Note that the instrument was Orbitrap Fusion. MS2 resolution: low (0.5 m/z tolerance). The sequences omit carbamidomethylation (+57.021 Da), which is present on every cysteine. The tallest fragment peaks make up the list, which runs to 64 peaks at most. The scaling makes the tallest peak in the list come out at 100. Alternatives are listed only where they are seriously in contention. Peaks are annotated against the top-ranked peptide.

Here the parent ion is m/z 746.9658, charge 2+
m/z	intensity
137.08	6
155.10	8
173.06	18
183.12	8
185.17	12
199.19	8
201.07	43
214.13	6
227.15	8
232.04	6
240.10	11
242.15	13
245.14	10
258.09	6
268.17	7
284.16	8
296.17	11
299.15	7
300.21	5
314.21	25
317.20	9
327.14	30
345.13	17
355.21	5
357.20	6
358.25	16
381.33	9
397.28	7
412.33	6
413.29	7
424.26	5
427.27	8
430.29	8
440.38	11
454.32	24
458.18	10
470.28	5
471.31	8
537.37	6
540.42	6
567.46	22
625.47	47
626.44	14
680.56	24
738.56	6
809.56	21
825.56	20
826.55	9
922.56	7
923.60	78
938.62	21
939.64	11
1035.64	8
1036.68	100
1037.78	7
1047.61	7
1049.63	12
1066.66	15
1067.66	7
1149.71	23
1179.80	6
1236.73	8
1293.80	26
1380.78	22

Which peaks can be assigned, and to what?
y1 155.10 | y2 268.17 | y3 381.33 | y5 625.47 | y7 825.56 | y7 2+ 413.29 | y8 938.62 | y8 2+ 470.28 | y9 1066.66 | y10 1179.80 | b2 201.07 | b3 314.21 | b4 427.27 | y1-H2O 137.08 | y9-NH3 1049.63 | b2-H2O 183.12 | b3-H2O 296.17 | b5-H2O 537.37 | a2 173.06 | y5 13C 626.44 | y7 13C 826.55 | y8 13C 939.64 | y9 13C 1067.66

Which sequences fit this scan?
1. EALLQISIPFLLK(+8.01): confident, 99%

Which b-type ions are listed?
b2, b3 and b4.

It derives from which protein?
Protein Niban 2 (NIBAN2, Q96TA1), residues 494 to 506.

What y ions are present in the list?
y1, y2, y3, y5, y7, y8, y9 and y10.

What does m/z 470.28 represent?
Peak m/z 470.28 -> y8 2+: the last 8 residues (ISIPFLLK), charge 2+.